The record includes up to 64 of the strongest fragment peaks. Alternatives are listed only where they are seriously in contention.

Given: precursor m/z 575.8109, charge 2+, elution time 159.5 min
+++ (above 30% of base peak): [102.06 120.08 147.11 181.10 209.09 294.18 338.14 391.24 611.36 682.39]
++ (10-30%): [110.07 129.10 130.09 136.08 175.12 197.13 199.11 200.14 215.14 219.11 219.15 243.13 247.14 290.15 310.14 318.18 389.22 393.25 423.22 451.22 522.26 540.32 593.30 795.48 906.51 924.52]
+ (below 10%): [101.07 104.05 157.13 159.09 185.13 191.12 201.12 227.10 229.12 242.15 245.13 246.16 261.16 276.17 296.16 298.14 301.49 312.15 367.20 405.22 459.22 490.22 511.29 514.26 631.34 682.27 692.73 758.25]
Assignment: EPELAAFVFK [99%]
Elemental formula: C56H83N11O15
Monoisotopic mass: 1149.6070 Da
Error: +0.2 ppm
Share of listed intensity explained: 74%
Residues whose order the peaks leave open: none
Fragment assignments: 102.06 a(1); 120.08 imm(F); 129.10 y(1)-H2O; 130.09 y(1)-NH3; 147.11 y(1); 157.13 int(LA-CO); 185.13 int(LA); 191.12 int(AF-CO); 199.11 a(2); 209.09 b(2)-H2O; 215.14 int(EL-CO); 219.11 int(AF); 219.15 int(FV-CO); 227.10 b(2); 243.13 int(EL); 247.14 int(FV); 276.17 y(2)-H2O; 290.15 int(AAF); 294.18 y(2); 318.18 int(AFV); 338.14 b(3)-H2O; 389.22 int(AAFV); 393.25 y(3); 451.22 b(4)-H2O; 511.29 y(9) 2+; 522.26 b(5)-H2O; 540.32 y(4); 593.30 b(6)-H2O; 611.36 y(5); 682.39 y(6); 795.48 y(7); 906.51 y(8)-H2O; 924.52 y(8)

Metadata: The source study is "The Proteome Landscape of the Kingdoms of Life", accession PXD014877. The enzyme used for digestion was trypsin. How were the spectra acquired? On Q Exactive, using HCD.